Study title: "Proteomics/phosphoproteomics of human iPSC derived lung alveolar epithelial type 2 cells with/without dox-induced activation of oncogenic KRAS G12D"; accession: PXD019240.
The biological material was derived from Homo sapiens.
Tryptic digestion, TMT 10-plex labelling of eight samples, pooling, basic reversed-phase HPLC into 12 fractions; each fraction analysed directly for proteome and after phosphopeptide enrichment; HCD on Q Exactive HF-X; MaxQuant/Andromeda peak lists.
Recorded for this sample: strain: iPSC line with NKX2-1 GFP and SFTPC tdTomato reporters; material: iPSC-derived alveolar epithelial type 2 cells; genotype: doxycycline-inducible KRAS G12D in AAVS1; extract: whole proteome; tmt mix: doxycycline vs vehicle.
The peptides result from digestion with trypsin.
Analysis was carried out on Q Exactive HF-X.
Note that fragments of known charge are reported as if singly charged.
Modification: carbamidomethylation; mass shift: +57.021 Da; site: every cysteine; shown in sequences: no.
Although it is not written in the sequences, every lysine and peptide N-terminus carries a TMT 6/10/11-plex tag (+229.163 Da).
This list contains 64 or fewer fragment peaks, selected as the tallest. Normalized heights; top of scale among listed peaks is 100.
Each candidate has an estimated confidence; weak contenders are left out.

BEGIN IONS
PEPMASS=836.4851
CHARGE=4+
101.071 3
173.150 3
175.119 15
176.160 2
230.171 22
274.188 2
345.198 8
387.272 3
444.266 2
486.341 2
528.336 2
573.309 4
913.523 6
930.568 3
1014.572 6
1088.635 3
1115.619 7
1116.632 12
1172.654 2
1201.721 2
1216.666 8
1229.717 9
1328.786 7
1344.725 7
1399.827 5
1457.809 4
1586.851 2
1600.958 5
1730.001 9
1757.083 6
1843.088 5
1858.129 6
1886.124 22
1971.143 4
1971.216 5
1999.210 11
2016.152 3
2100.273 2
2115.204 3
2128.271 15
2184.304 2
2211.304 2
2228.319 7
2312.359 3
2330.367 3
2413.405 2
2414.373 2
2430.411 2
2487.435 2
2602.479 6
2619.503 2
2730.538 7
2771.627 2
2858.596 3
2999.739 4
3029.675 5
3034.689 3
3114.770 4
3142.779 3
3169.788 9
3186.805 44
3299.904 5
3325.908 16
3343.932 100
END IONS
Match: DVEKGELVAKEIQTTTGNQQVLVR
Assignment confidence: 0.99
Modified residues: only the fixed ones; Calculated monoisotopic mass: 3341.9127 Da; Backbone bonds with an ion: 20 of 23; Species: Homo sapiens; Measured neutral mass: 3341.911 Da
Fragment assignments: 101.07 (Q immonium), 175.12 (y1), 230.17 (intact tag), 274.19 (y2), 345.20 (b1), 387.27 (y3), 444.27 (b2), 486.34 (y4), 573.31 (b3), 913.52 (y8), 930.57 (b4), 1014.57 (y9), 1088.64 (a6), 1115.62 (y10), 1116.63 (b6), 1201.72 (a7), 1216.67 (y11), 1229.72 (b7), 1328.79 (b8), 1344.73 (y12), 1399.83 (b9), 1457.81 (y13), 1586.85 (y14), 1757.08 (b10), 1858.13 (a11), 1886.12 (b11), 1971.22 (a12), 1999.21 (b12), 2211.30 (b14-NH3), 2228.32 (b14), 2430.41 (b16), 2487.44 (b17)